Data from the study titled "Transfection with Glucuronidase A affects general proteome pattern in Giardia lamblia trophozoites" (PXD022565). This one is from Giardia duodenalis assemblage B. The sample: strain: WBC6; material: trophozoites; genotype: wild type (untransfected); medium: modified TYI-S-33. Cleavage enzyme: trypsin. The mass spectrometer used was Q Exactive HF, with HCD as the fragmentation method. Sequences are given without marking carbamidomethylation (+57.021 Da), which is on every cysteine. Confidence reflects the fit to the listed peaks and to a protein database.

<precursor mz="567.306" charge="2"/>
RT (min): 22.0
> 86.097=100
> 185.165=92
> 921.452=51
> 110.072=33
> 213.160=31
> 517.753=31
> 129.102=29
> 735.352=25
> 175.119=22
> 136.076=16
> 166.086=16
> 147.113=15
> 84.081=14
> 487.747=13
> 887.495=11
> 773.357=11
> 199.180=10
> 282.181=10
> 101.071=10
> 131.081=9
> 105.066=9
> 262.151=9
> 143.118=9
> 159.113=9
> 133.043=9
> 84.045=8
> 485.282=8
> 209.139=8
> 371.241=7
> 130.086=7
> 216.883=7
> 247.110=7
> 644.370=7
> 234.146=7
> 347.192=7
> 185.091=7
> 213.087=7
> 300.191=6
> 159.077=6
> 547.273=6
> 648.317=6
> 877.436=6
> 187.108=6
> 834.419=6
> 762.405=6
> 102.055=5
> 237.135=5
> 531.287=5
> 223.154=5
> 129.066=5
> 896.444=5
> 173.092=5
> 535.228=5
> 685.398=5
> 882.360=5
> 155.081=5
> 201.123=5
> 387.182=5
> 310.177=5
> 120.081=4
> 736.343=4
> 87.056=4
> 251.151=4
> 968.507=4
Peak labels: 84.045 immonium E-18, 84.081 immonium K-17, 86.097 immonium L/I, 102.055 immonium E, 129.102 y1-18, 130.086 y1-17, 147.113 y1, 155.081 int TA-18, 159.113 int SV-28, 173.092 int TA, 185.165 a2, 187.108 int SV, 201.123 int IS, 213.160 b2, 282.181 b3-18, 300.191 b3, 347.192 y3, 547.273 y5, 648.317 y6, 735.352 y7, 834.419 y8, 921.452 y9
Peptide candidates: {"VISVSTAEAEK": 0.99}
Mods: none | Molecular formula: C48H84N12O19 | Monoisotopic mass: 1132.5976 Da | Matched intensity: 55% | Bonds covered: 7 of 10 | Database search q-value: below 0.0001 | Protein: Dynein heavy chain/ gamma chain/ flagellar outer arm (QR46_1242, A0A132NXF1) | Order not shown by the fragments: V1-I2, A7-E8, A9-E10